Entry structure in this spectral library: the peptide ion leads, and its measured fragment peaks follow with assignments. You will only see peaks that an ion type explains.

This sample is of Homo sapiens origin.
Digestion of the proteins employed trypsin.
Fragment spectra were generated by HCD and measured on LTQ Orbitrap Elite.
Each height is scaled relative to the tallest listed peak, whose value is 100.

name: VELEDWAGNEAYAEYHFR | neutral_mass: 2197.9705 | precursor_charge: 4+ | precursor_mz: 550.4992
ProductMz	rel. int.	Ion
120.08	8	imm(F)
136.08	72	imm(Y)
159.09	76	imm(W)
172.07	32	int GN
173.09	8	int EA-28
175.12	15	y1
201.09	9	int EA
201.12	41	a2
207.11	28	int AY-28
215.14	21	int EL-28
216.10	6	int NE-28
225.12	7	int EL-18
229.12	52	b2
235.11	16	int AY
243.13	16	int EL
244.09	21	int NE
274.12	8	int DW-28
301.12	21	int GNE
302.11	12	int DW
306.15	6	int AYA
311.66	7	y4^2
315.13	8	int NEA
322.19	23	y2
342.20	8	b3
358.16	24	int LED
364.15	8	int EAY
367.17	6	y5-18^2
372.15	10	int AGNE
411.70	20	y6^2
413.14	7	int EDW-18
431.15	9	int EDW
459.25	26	y3
493.23	32	y7^2
528.74	11	y8^2
584.26	10	y9-18^2
586.27	12	b5
593.27	6	y9^2
622.31	57	y4
751.35	54	y5
772.34	11	b6
805.37	8	y6-17
822.39	100	y6
985.45	77	y7
1056.49	35	y8
1185.53	7	y9
Certainty: 99%

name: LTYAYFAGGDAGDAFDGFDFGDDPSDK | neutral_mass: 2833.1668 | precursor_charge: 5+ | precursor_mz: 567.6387
ProductMz	rel. int.	Ion
120.08	100	imm(F)
129.06	2	int AG
129.10	3	y1-18
136.08	12	imm(Y)
147.11	2	y1
173.06	4	int GD
177.10	4	int GF-28
187.14	2	a2
205.10	2	int GF
215.14	2	b2
219.11	2	int FA
223.62	4	y4^2
230.08	3	int GGD
231.06	2	int DD
235.11	7	int YA
244.09	3	int GDA
262.14	2	y2
263.10	6	int FD
300.12	3	int DPS
301.11	5	int AGGD
320.12	7	int FDG
336.15	4	int TYA
349.17	3	y3
360.19	4	b3-18
378.20	3	b3
382.18	2	int AYF
428.21	3	y4-18
435.15	4	int DGFD
446.22	31	y4
449.24	4	b4
561.25	6	y5
584.31	2	a5
594.29	2	b5-18
612.30	5	b5
676.27	6	y6
733.30	18	y7
741.36	4	b6-18
759.37	2	b6
880.37	5	y8
995.40	6	y9
1059.46	2	b10
Certainty: 99%

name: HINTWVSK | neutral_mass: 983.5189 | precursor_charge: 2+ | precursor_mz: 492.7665
ProductMz	rel. int.	Ion
129.10	59	y1-18
130.09	36	y1-17
147.11	52	y1
159.09	44	imm(W)
216.13	22	y2-18
223.16	100	a2
234.14	91	y2
251.15	42	b2
333.21	24	y3
347.18	15	b3-18
448.23	24	b4-18
466.24	21	b4
620.34	15	y5
652.32	30	b5
734.38	48	y6
847.47	34	y7
Certainty: 99%